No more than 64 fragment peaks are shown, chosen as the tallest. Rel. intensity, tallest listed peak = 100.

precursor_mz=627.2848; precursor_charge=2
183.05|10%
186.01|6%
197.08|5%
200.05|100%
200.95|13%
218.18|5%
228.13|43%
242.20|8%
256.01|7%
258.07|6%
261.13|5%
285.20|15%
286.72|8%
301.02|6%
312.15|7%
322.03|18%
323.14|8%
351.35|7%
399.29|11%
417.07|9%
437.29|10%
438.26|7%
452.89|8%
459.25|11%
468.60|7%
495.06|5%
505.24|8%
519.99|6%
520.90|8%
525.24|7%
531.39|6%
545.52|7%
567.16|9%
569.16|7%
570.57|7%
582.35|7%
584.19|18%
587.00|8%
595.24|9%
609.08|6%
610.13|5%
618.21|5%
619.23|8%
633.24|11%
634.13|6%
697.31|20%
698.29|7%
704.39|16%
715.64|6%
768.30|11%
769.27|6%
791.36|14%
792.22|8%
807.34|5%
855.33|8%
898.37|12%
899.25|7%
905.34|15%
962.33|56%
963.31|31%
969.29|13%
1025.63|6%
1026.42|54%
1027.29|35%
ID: NIGNSALM(+15.99)DM(+15.99)R
ID confidence: 0.99
Mods: oxidation on M8 and oxidation on M10
Formula: C48H84N16O19S2
Monoisotopic mass: 1252.5540 Da
Protein's organism: Filifactor alocis
Measured neutral mass: 1252.555 Da
Order not shown by the fragments: N1-I2, M10-R11
Peak annotations:
* 200.05 = a2
* 228.13 = b2
* 285.20 = b3
* 322.03 = y2
* 399.29 = b4
* 437.29 = y3
* 567.16 = y4-NH3
* 584.19 = y4
* 697.31 = y5
* 698.29 = y5 iso1
* 768.30 = y6
* 769.27 = y6 iso1
* 855.33 = y7
* 969.29 = y8
* 1026.42 = y9
* 1027.29 = y9 iso1

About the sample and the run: Sample species: Filifactor alocis. Recorded for this sample: material: cells; medium: fastidious anaerobe agar; time: 3 days; extract: tryptic digest (PreOmics iST). Digestion was done with trypsin. Fragmentation by HCD; spectra measured on Orbitrap Fusion. Fragments were measured at unit resolution, so match them within 0.5 m/z.